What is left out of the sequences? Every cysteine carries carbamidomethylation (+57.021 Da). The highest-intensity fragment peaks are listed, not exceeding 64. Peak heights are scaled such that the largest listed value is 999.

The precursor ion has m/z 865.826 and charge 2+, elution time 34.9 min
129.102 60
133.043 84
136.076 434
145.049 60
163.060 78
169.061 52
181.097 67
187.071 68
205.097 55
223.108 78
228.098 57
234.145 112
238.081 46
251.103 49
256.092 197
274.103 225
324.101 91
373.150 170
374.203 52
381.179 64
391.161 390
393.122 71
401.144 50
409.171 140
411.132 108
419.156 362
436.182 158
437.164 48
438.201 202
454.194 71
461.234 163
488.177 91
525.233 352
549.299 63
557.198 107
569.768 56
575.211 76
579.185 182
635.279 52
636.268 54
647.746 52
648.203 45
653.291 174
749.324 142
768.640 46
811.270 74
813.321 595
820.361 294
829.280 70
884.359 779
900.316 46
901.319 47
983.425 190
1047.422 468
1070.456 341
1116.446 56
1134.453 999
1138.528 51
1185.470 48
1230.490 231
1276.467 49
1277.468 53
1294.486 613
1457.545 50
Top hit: EGSYCSYACQSGM[Oxidation]SK (0.99)
Share of listed intensity explained: 82%
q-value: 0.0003
Neutral mass: 1729.637 Da
Assigned peaks: 1134.453: y10, 884.359: y8, 1294.486: y11, 813.321: y7, 1047.422: y9, 136.076: imm Y, 419.156: b4-H2O, 525.233: y5, 1070.456: y10-CH4SO, 820.361: y8-CH4SO, 1230.490: y11-CH4SO, 274.103: b3, 438.201: y4, 256.092: b3-H2O, 983.425: y9-CH4SO, 579.185: b5-H2O, 653.291: y6, 461.234: y5-CH4SO, 749.324: y7-CH4SO, 409.171: a4, 234.145: y2, 411.132: int. SYC, 324.101: int. YC, 133.043: imm C(cam), 223.108: int. SY-CO, 393.122: int. SYC-H2O, 829.280: b7-H2O, 187.071: b2, 381.179: y3, 129.102: y1-H2O, 1116.446: y10-H2O, 636.268: y6-NH3, 1277.468: y11-NH3, 169.061: b2-H2O, 374.203: y4-CH4SO, 647.746: y11(2+), 635.279: y6-H2O, 1457.545: y12, 251.103: int. SY, 1276.467: y11-H2O, 437.164: b4, 901.319: b8-H2O isotope, 900.316: b8-H2O

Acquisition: The sample material stems from Candida albicans. Proteomic identification of proteins carried by extracellular vesicles isolated from 48-h biofilms of Candida albicans, used to study the vesicles' roles in caspofungin tolerance, biofilm detachment and proteolytic activity. The deposited run covers vesicles from strain SC5314. The proteins were cleaved with trypsin. The data come from Q Exactive HF.